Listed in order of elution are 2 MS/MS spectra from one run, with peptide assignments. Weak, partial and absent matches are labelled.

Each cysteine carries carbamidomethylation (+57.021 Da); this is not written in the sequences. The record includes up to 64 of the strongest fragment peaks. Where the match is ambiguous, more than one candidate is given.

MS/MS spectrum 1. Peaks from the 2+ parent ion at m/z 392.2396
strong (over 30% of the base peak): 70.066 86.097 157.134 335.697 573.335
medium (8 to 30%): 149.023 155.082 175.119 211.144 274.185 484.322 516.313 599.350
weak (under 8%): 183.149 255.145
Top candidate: LPGLEVR (prob. 95%)
Matched intensity: 79% | Bonds covered: 5 of 6 | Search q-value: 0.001 | Stretches of unproven order: L4-E5
What each peak is: y1 = 175.119 | y2 = 274.185 | y4 = 516.313 | y5 = 573.335 | y6 2+ = 335.697 | b2 = 211.144 | a2 = 183.149 | internal PG = 155.082 | imm(P) = 70.066 | imm(L/I) = 86.097

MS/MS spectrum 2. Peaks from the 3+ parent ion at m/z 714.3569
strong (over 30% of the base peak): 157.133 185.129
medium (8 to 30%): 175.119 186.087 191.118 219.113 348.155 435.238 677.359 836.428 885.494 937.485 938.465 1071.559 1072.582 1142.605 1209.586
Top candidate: unassigned

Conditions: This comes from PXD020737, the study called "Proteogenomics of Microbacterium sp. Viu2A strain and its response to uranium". Source organism: Microbacterium sp. Shotgun proteomics of the bacterium Microbacterium sp. Viu2A exposed to 10 µM uranyl nitrate versus an unexposed control. Cells were sampled 30 min, 4 h and 24 h after exposure, and proteins were identified against a database derived from the strain's complete genome. Proteins separated briefly by SDS-PAGE, excised as polyacrylamide bands, trypsin-digested; peptides analysed by nanoLC-MS/MS on a Q Exactive HF with a 180-min gradient. Sample details: strain: Viu2A. Cleavage enzyme: trypsin. Spectra were acquired on Q Exactive HF.